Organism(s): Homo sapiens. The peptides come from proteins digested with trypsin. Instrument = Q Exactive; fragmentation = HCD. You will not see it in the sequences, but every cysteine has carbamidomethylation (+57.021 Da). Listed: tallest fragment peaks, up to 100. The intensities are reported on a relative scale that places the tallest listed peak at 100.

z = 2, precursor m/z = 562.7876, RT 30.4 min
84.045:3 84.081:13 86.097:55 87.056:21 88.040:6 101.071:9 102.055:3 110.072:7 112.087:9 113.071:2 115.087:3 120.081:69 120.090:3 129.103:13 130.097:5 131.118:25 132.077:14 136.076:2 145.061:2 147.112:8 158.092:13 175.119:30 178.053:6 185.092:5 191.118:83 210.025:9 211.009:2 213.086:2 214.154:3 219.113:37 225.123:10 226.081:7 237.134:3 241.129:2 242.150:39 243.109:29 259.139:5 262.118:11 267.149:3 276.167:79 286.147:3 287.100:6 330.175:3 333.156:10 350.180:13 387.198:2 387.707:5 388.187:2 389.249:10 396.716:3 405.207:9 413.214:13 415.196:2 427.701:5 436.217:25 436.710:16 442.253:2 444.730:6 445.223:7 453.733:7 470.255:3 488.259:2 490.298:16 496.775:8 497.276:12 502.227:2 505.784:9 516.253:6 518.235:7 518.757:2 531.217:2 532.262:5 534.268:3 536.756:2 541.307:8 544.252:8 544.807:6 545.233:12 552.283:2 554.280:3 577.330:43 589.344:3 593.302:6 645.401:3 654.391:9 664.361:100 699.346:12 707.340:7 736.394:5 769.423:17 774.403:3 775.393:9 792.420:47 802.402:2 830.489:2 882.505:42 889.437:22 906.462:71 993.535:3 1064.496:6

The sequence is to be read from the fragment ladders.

At charge 2+, a precursor m/z of 562.7876 gives a neutral mass of 1123.561 Da.

y-ion series, C-terminus onward, starting at 19.018 (water plus a proton):
y1 175.119: +156.101 = R
y2 276.167: +101.048 = T
y3 389.249: +113.082 = L/I
y4 490.298: +101.049 = T
y5 577.330: +87.032 = S
y6 664.361: +87.031 = S
y7 792.420: +128.059 = Q
y8 906.462: +114.042 = N
Interval from the last y ion to the full peptide (MH+): 218.11 = a gap consistent with A + F

b series (read from the N-terminus; start 1.007, a proton):
b2 219.113: +218.106 = a gap consistent with A + F
b3 333.156: +114.043 = N

Together the steps give [gap 218.106]NQSSTLTR, with each open stretch written as its mass. L = Leu or Ile.

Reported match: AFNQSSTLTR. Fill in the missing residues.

218.106 Da is AF, whose residues add up to 218.106.
Calculated mass 1123.562 Da; observed 1123.561 Da.

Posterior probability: 0.99
Fragment assignments:
* 175.119 = y1
* 276.167 = y2
* 389.249 = y3
* 490.298 = y4
* 577.330 = y5
* 664.361 = y6
* 792.420 = y7
* 396.716 = y7^2+
* 906.462 = y8
* 453.733 = y8^2+
* 219.113 = b2
* 333.156 = b3
* 158.092 = y1-NH3
* 259.139 = y2-NH3
* 774.403 = y7-H2O
* 775.393 = y7-NH3
* 387.707 = y7-H2O^2+
* 889.437 = y8-NH3
* 444.730 = y8-H2O^2+
* 445.223 = y8-NH3^2+
* 518.757 = y9-NH3^2+
* 531.217 = b5-NH3
* 191.118 = a2
* 554.280 = prec-NH3^2+
* 243.109 = internal NQ
* 262.118 = internal FN
* 84.045 = Q-NH3 immonium
* 86.097 = L/I immonium
* 87.056 = N immonium
* 101.071 = Q immonium
* 112.087 = R-NH3 immonium
* 120.081 = F immonium